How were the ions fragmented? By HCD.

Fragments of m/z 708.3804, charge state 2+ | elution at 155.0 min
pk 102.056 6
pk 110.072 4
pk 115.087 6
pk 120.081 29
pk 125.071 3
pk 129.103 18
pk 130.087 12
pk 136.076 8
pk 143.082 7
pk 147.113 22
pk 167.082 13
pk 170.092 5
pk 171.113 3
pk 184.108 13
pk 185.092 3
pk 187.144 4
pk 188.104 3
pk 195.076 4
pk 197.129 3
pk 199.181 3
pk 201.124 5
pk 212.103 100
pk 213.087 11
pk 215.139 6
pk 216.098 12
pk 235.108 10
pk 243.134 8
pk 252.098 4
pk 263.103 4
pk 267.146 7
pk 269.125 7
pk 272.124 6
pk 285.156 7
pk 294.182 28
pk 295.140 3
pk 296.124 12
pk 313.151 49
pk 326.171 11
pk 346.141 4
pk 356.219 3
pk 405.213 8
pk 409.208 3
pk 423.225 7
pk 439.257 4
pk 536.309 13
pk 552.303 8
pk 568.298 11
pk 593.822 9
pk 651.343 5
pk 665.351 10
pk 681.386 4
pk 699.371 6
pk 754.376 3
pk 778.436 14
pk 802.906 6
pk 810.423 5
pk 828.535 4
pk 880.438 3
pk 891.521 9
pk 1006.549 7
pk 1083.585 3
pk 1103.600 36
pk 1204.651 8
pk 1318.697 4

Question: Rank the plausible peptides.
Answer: PNTPDILEIEFK (prob. 90%)

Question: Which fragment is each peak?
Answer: b(2) 212.103; b(3) 313.151; y(9) 1103.600; F immonium 120.081; y(2) 294.182; y(1) 147.113; y(1)-H2O 129.103; y(6) 778.436; y(4) 536.309; a(2) 184.108; y(1)-NH3 130.087; int. NT 216.098; b(3)-NH3 296.124; int. PD 213.087; int. PDI 326.171; int. PDILE 568.298; y(5) 665.351; y(7) 891.521; y(10)-H2O++ 593.822; int. LE 243.134; y(10) 1204.651; y(9)++ 552.303; y(3)-H2O 405.213; y(3) 423.225; a(3) 285.156; y(8) 1006.549; E immonium 102.056; int. LE-CO 215.139; parent-H2O++ 699.371; b(2)-NH3 195.076; y(11) 1318.697; int. PDILEI 681.386; int. PDIL 439.257; b(3)-H2O 295.140; int. ILE 356.219; b(8) 880.438; int. NT-CO 188.104; int. PD-CO 185.092

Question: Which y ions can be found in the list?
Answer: y1, y2, y3, y4, y5, y6, y7, y8, y9, y10 and y11.

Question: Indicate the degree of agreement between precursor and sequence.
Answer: Computed m/z 708.3745, giving +8.4 ppm error.

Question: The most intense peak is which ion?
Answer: Identity of m/z 212.103: b(2) - the first 2 residues (PN), charge 1+.